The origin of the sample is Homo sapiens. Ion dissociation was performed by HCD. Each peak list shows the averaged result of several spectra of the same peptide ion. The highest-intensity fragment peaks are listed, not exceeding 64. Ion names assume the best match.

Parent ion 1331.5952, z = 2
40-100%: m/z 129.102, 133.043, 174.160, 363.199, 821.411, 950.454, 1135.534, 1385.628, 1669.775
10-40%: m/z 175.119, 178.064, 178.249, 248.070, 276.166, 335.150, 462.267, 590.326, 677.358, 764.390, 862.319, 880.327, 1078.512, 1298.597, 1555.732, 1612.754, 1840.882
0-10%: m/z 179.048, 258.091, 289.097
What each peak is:
175.119,y1 +R
276.166,y2 +T
363.199,y3 +S
462.267,y4 +V
590.326,y6 +GA
677.358,y7 +S
764.390,y8 +S
821.411,y9 +G
950.454,y10 +E
1078.512,y11 +Q
1135.534,y12 +G
1298.597,y13 +Y
1385.628,y14 +S
1555.732,y16 +GI
1612.754,y17 +G
1669.775,y18 +G
880.327,b9
862.319,b9-H2O
248.070,internal-SC[+57.0215]
133.043,imm(C(cam))
Potential peptides:
1) ISSC[+57.0215]GTGC[+57.0215]GIGGGISYGQEGSSGAVSTR, 99%
Chemical formula: C105H172N34O43S2 | Backbone bonds with an ion: 17 of 27 | Protein: Keratin-associated protein 1-5 (KRTAP1-5, Q9BYS1) | Taxon: Homo sapiens